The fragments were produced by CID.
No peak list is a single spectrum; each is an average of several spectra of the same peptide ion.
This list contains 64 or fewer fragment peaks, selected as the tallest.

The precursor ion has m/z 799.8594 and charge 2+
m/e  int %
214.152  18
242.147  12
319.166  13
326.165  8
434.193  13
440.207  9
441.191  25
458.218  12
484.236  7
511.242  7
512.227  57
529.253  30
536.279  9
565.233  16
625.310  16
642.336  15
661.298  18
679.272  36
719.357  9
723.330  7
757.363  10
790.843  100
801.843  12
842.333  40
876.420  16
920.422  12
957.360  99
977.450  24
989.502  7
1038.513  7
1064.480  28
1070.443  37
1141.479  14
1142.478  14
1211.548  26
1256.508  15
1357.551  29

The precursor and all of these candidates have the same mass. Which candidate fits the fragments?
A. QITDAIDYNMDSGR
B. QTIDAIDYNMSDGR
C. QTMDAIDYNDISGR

Choose A, QITDAIDYNMDSGR. In terms of matched b and y ions, the counts are 16 for A, 13 for B and 1 for C.

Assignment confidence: high, 99%
Peaks accounted for:
y(3)	319.166
y(4)	434.193
y(5)	565.233
y(6)	679.272
y(7)	842.333
y(8)	957.360
y(9)	1070.443
y(10)	1141.479
y(11)	1256.508
y(12)	1357.551
b(2)	242.147
b(4)	458.218
b(5)	529.253
b(6)	642.336
b(7)	757.363
b(8)	920.422
b(3)-NH3	326.165
b(4)-H2O	440.207
b(4)-NH3	441.191
b(5)-H2O	511.242
b(5)-NH3	512.227
b(6)-NH3	625.310
a(2)	214.152
p-H2O 2+	790.843
y(10) iso1	1142.478